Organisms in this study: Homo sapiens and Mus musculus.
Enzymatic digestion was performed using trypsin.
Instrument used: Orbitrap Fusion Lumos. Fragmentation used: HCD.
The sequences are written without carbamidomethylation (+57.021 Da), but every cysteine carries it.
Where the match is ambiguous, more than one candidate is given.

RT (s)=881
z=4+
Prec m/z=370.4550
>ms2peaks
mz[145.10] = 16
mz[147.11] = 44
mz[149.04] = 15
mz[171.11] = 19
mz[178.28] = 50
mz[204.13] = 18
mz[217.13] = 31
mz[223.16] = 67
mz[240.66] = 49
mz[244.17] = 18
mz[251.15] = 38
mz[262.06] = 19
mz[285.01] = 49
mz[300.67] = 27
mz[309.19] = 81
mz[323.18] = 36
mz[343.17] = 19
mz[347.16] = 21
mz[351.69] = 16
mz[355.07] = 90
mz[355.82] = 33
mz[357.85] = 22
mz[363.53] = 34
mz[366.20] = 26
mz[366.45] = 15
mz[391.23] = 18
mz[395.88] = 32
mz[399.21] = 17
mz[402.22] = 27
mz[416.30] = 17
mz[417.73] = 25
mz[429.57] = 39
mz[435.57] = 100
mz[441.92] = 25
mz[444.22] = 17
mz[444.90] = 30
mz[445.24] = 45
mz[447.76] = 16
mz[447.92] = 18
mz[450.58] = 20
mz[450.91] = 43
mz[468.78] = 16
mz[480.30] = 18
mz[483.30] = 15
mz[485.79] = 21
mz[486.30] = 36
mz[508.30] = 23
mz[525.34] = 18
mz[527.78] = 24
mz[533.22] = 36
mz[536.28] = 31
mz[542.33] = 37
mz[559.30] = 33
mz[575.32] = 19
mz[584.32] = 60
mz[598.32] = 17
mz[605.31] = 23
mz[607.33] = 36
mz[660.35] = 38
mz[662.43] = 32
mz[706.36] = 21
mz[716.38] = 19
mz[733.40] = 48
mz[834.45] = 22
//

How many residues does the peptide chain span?
Residues: 12.

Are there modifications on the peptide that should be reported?
None to report.

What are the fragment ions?
- y1, 147.11
- b3(2+), 204.13
- a2, 223.16
- b2, 251.15
- b5(2+), 323.18
- internal-GER, 343.17
- b9(3+), 363.53
- precursor-NH3(4+), 366.20
- precursor-NH3(4+) M+1, 366.45
- y3, 391.23
- b10(3+), 395.88
- b7(2+), 402.22
- y7(2+), 417.73
- internal-TGER, 444.22
- b11(3+), 444.90
- b11(3+) M+1, 445.24
- y11(3+), 447.92
- a4, 480.30
- b4, 508.30
- y9-H2O(2+), 527.78
- b9-NH3(2+), 536.28
- y6-NH3, 716.38
- y6, 733.40
- y7, 834.45

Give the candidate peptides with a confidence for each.
HIRTHTGERPFK
Confidence in the match: 99%

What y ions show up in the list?
y1, y3, y6, y7 and y11.

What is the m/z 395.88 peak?
Identity of m/z 395.88: b10(3+) - the first 10 residues (HIRTHTGERP), charge 3+.